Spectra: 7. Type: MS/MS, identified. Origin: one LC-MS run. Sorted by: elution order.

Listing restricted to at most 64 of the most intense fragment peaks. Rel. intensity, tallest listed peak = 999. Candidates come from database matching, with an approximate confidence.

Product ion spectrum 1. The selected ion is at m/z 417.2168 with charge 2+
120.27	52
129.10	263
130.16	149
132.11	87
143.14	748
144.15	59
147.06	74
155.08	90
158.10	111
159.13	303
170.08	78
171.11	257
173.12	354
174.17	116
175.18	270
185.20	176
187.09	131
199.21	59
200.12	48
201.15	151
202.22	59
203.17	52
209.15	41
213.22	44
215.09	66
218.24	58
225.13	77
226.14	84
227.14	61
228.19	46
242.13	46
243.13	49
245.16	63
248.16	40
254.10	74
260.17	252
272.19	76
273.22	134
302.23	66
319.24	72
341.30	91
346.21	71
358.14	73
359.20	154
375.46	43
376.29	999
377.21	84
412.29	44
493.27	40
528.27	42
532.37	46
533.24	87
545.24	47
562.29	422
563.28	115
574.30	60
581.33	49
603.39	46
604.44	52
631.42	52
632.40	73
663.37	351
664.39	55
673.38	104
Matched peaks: y1 at 175.18, y3 at 319.24, y4 at 376.29, y5 at 562.29, y6 at 663.37, b2 at 171.11, b3 at 272.19, y1-NH3 at 158.10, y2-NH3 at 245.16, y3-NH3 at 302.23, y4-H2O at 358.14, y4-NH3 at 359.20, y5-NH3 at 545.24, b3-H2O at 254.10, a2 at 143.14, W immonium at 159.13, y4 iso1 at 377.21, y5 iso1 at 563.28, y6 iso1 at 664.39
Best hit: GLTWGGSR (99%)

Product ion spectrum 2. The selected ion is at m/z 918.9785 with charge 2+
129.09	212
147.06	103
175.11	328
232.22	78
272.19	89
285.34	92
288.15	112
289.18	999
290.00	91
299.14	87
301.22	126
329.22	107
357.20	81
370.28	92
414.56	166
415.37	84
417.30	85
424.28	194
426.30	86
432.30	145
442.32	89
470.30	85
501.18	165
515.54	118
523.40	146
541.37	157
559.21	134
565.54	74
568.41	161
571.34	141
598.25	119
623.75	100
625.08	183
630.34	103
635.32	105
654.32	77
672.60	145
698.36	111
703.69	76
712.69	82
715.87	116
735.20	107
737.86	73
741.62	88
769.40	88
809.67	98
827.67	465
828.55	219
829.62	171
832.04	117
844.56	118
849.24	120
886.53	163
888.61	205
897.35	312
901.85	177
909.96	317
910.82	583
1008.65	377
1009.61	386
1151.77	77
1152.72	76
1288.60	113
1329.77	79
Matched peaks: y1 at 175.11, y2 at 289.18, y4 at 501.18, y11++ at 698.36, b4 at 329.22, b5 at 442.32, y2-NH3 at 272.19, y9-NH3 at 1151.77, b5-H2O at 424.28, a4 at 301.22, precursor-H2O++ at 909.96, precursor-NH3++ at 910.82
Best hit: TGGLLLNHC(+57.02)ITRPDNR (90%)

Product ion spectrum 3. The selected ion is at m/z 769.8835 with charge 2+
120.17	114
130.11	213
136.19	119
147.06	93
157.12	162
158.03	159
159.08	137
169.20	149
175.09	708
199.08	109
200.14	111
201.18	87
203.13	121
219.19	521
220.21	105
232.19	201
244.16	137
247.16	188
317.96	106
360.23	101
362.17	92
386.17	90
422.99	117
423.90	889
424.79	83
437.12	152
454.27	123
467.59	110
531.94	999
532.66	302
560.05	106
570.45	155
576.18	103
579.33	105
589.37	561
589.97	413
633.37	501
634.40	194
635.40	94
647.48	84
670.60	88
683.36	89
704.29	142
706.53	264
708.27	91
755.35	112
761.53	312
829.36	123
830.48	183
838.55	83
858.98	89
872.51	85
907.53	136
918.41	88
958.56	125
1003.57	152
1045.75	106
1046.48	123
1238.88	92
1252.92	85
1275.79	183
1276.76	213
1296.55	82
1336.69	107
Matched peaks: y1 at 175.09, y3 at 437.12, y5 at 633.37, y7++ at 423.90, y9++ at 531.94, y10++ at 589.37, b2 at 247.16, b3 at 362.17, b9 at 1003.57, y1-H2O at 157.12, a2 at 219.19, a12 at 1336.69, F immonium at 120.17, Y immonium at 136.19, y5 iso1 at 634.40
Best hit: VFDDSEGRPVYVR (99%)

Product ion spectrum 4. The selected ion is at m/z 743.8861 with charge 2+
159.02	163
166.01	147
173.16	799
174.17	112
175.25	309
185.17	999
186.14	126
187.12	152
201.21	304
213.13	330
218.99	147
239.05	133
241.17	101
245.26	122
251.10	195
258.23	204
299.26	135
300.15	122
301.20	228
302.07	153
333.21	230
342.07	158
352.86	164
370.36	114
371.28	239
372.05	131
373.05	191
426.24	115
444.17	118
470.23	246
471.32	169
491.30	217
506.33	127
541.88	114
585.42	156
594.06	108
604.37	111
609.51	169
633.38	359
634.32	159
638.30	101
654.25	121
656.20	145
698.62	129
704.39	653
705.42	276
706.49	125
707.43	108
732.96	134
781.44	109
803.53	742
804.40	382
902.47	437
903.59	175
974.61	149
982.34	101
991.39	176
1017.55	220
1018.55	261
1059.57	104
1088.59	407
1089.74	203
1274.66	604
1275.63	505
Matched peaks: y1 at 175.25, y3 at 333.21, y5 at 633.38, y6 at 704.39, y7 at 803.53, y8 at 902.47, y10 at 1088.59, y11++ at 609.51, y12 at 1274.66, b2 at 213.13, b6 at 585.42, a2 at 185.17, a4 at 371.28, y4 or b5 at 470.23, y9 or b10 at 1017.55, y5 iso1 at 634.32, y6 iso1 at 705.42, y7 iso1 at 804.40, y8 iso1 at 903.59, y10 iso1 at 1089.74, y12 iso1 at 1275.63
Best hit: VIGEADVVAYHSAR (99%)

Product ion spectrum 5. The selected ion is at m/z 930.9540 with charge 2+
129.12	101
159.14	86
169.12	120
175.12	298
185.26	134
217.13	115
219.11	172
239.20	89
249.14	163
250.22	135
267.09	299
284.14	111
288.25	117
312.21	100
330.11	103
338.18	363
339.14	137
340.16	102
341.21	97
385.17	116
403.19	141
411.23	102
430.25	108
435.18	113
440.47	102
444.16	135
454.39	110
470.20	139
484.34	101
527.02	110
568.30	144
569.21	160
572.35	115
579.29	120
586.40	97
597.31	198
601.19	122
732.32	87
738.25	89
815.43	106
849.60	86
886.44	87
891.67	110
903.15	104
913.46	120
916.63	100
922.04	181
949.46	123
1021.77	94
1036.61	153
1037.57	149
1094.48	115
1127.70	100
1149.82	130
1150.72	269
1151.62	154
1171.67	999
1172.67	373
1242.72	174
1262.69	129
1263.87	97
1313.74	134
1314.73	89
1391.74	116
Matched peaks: y1 at 175.12, y3 at 403.19, y7 at 815.43, y8 at 916.63, y11 at 1171.67, y11++ at 586.40, y12 at 1242.72, y13 at 1313.74, b2 at 219.11, b4 at 435.18, precursor-H2O++ at 922.04, y11 iso1 at 1172.67, y13 iso1 at 1314.73
Best hit: SMSELAAPGTTPSLDEVR (99%)

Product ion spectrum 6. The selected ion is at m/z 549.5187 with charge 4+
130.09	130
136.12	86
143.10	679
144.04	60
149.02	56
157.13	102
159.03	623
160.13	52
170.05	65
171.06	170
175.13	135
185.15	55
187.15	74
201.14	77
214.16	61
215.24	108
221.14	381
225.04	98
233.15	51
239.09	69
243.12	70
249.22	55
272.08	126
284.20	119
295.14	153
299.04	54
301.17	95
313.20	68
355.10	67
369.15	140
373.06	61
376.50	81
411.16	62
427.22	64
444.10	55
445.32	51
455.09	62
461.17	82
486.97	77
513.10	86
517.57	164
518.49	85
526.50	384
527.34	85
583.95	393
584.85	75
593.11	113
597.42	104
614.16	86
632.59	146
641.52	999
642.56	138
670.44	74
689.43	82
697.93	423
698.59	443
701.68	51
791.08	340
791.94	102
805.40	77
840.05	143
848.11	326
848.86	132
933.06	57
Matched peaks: y1 at 175.13, y2 at 272.08, y4 at 614.16, y5++ at 376.50, y8++ at 526.50, y9++ at 583.95, y10++ at 641.52, y11++ at 697.93, y12++ at 791.08, y13++ at 848.11, b2 at 171.06, y1-H2O at 157.13, y3-NH3 at 411.16, y6-NH3 at 805.40, a2 at 143.10, W immonium at 159.03
Best hit: AVGSWNWIDDQTAHWRPR (99%)

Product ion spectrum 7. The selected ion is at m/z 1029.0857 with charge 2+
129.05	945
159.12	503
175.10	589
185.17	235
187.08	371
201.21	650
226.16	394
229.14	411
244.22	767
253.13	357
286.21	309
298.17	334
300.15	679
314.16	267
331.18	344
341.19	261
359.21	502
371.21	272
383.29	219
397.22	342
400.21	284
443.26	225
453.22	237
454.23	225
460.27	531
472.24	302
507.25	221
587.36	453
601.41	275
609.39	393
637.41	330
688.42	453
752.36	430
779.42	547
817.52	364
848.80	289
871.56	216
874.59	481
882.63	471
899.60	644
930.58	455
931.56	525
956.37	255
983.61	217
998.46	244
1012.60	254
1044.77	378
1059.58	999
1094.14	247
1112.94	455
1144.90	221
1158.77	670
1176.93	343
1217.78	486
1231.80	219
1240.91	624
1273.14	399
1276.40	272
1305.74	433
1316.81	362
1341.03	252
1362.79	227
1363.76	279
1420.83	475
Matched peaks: y1 at 175.10, y4 at 460.27, y8 at 882.63, y9 at 983.61, y11 at 1217.78, y11++ at 609.39, y12 at 1316.81, y16++ at 871.56, b2 at 201.21, y4-NH3 at 443.26, b3-H2O at 298.17
Best hit: VTDKPVTVSFTPVLIPTSR (98%)

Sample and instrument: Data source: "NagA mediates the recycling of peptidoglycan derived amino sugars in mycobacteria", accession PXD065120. Sampled organism(s): Mycolicibacterium smegmatis. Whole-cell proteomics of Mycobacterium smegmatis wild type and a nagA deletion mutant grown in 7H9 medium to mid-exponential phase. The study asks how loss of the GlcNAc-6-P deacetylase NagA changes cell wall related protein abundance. Conditions of this sample: material: whole cells; medium: Middlebrook 7H9; time: mid-exponential phase (OD600 0.8); genotype: wild type. Proteins were digested with trypsin. Spectrometer: Orbitrap Fusion. Fragment masses are of low resolution, good to about 0.5 m/z.